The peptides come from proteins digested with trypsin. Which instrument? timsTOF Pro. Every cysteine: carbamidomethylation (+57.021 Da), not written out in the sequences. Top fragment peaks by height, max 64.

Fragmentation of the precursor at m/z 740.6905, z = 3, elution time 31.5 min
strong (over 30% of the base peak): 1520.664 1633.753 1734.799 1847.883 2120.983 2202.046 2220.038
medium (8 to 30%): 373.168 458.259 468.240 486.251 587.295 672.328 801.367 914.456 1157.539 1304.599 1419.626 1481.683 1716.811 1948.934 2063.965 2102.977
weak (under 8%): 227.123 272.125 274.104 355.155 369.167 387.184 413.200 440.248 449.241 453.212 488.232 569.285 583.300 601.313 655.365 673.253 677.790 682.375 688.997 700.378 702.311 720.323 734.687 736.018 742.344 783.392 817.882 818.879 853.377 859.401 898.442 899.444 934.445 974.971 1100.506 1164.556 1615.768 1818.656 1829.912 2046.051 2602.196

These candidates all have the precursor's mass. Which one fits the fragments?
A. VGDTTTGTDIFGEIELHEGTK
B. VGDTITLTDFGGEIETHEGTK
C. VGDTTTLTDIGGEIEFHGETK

VGDTITLTDFGGEIETHEGTK, choice B.

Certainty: very high
Explained peaks:
1734.799,y16
2220.038,prec
2120.983,y20
1520.664,y14
1633.753,y15
1847.883,y17
2063.965,y19
1948.934,y18
458.259,a5
1304.599,y12
587.295,b6
1419.626,y13
1157.539,y11
1716.811,y16-H2O
468.240,b5-H2O
914.456,y8
2102.977,y20-H2O
486.251,b5
801.367,y7
373.168,b4
672.328,y6
700.378,b7
569.285,b6-H2O
355.155,b4-H2O
272.125,b3
974.971,y18(2+)
387.184,internal GDTI
1100.506,y10
734.687,prec-H2O(3+)
898.442,b9-H2O
682.375,b7-H2O
859.401,y16-NH3(2+)